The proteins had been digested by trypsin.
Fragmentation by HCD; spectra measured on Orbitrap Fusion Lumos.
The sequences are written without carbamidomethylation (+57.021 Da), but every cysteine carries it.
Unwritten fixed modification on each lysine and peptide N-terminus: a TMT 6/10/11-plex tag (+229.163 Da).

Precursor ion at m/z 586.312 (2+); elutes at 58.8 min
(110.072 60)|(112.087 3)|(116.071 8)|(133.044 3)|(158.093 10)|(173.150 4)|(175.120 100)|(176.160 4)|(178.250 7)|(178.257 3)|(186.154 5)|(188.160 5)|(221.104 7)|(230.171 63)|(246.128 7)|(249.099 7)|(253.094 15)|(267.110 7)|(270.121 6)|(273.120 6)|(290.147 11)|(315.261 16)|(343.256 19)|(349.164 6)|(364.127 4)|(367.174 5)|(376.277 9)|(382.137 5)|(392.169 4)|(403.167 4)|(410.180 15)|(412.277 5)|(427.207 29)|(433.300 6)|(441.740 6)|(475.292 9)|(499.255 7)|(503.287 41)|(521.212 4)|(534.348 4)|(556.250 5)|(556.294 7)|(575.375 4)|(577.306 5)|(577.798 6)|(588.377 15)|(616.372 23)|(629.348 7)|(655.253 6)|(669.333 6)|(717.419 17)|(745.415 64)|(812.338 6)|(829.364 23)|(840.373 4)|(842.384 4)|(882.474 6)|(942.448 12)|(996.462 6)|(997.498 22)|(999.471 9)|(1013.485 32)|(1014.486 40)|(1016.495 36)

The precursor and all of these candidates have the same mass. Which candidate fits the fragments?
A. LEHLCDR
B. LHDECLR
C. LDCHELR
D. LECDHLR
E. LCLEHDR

It's E: LCLEHDR.

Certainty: 99%
Matched peaks: 175.120 y1 | 290.147 y2 | 427.207 y3 | 556.250 y4 | 669.333 y5 | 829.364 y6 | 343.256 b1 | 503.287 b2 | 616.372 b3 | 745.415 b4 | 882.474 b5 | 441.740 b5 2+ | 997.498 b6 | 499.255 b6 2+ | 158.093 y1-NH3 | 273.120 y2-NH3 | 410.180 y3-NH3 | 812.338 y6-NH3 | 315.261 a1 | 475.292 a2 | 588.377 a3 | 717.419 a4 | 577.306 p-H2O 2+ | 577.798 p-NH3 2+ | 249.099 int. EH-H2O | 253.094 int. HD | 267.110 int. EH | 364.127 int. EHD-H2O | 382.137 int. EHD | 403.167 int. CLE | 110.072 H immonium | 112.087 R-NH3 immonium | 133.044 C(cam) immonium | 230.171 tag ion